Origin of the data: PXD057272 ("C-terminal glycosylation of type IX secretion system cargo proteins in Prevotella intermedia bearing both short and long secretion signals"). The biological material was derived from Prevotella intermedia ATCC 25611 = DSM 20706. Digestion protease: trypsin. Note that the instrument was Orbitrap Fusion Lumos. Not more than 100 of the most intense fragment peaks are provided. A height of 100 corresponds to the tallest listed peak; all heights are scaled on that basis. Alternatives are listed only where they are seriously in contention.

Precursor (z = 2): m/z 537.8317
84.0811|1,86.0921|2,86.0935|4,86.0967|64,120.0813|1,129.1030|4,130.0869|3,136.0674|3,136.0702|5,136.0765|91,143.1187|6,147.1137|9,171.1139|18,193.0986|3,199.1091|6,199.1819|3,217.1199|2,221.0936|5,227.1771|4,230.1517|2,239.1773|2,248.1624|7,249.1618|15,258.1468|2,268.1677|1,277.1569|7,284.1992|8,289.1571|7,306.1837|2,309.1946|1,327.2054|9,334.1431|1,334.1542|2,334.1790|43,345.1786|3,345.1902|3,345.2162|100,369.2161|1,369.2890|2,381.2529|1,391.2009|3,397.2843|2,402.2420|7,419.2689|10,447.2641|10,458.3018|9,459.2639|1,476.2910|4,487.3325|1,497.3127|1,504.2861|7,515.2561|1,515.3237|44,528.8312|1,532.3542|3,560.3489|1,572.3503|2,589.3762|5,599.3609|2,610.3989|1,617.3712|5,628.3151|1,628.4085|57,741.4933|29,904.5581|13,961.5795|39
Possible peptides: {"IGYLLGLPTK": "secure"}
Calculated mass: 1073.6485 Da; Precursor error: +0.3 ppm; Share of listed intensity explained: 90%; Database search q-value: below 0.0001
Fragment ions: y1 +K 147.11, y2 +T 248.16, y3 +P 345.22, y4 +L 458.30, y5 +G 515.32, y6 +L 628.41, y7 +L 741.49, y8 +Y 904.56, y9 +G 961.58, b2 +IG 171.11, b3 +Y 334.18, b4 +L 447.26, b5 +L 560.35, b6 +G 617.37, y1-H2O 129.10, y1-NH3 130.09, y2-H2O 230.15, y3-H2O 327.21, y5-H2O 497.31, y5-H2O++ 249.16, y6-H2O 610.40, b6-H2O 599.36, a2 143.12, a3 306.18, a4 419.27, a5 532.35, a6 589.38, prec-H2O++ 528.83, internal GY-CO 193.10, internal PT 199.11, internal LL-CO 199.18, internal GY 221.09, internal LL 227.18, internal GLP 268.17, internal YL 277.16, internal LLG 284.20, internal GLPT 369.22, internal LGLP 381.25, internal LLGL 397.28, immonium K-NH3 84.08, immonium L/I 86.10, immonium Y 136.08